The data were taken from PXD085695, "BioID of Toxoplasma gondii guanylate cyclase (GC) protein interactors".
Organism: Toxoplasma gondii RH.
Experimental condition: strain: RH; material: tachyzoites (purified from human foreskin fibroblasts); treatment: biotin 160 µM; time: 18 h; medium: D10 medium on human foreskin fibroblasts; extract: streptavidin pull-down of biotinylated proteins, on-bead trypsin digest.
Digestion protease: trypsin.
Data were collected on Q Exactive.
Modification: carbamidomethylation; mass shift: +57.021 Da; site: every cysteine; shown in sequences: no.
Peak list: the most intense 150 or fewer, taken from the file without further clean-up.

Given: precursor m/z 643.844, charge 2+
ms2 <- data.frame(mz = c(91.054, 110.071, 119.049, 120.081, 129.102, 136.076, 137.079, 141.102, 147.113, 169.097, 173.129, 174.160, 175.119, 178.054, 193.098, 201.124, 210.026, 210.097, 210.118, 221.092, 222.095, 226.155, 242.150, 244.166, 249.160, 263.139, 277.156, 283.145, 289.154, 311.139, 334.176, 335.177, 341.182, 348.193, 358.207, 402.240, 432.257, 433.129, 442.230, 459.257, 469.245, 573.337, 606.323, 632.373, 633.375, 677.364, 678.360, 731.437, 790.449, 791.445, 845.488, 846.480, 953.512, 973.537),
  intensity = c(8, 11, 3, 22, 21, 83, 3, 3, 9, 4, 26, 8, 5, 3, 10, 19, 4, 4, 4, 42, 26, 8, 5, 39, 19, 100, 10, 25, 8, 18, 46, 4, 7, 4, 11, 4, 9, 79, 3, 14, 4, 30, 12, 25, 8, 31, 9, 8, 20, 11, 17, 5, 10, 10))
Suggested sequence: YGLYLAFTNPK [0.99]
Modified residues: none
Calculated monoisotopic mass: 1285.6707 Da
Matched intensity: 46%
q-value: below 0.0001
Ion assignments: y1+ at 147.113 | y2+ at 244.166 | y3+ at 358.207 | y4+ at 459.257 | y5+ at 606.323 | y6+ at 677.364 | y7+ at 790.449 | y8+ at 953.512 | b2+ at 221.092 | b3+ at 334.176 | y1-H2O+ at 129.102 | y2-H2O+ at 226.155 | y3-NH3+ at 341.182 | y4-NH3+ at 442.230 | a2+ at 193.098 | internal LY-CO at 249.160 | internal LY at 277.156 | internal YLA at 348.193 | immonium F at 120.081 | immonium Y at 136.076 | immonium Y isotope at 137.079 | b3+ isotope at 335.177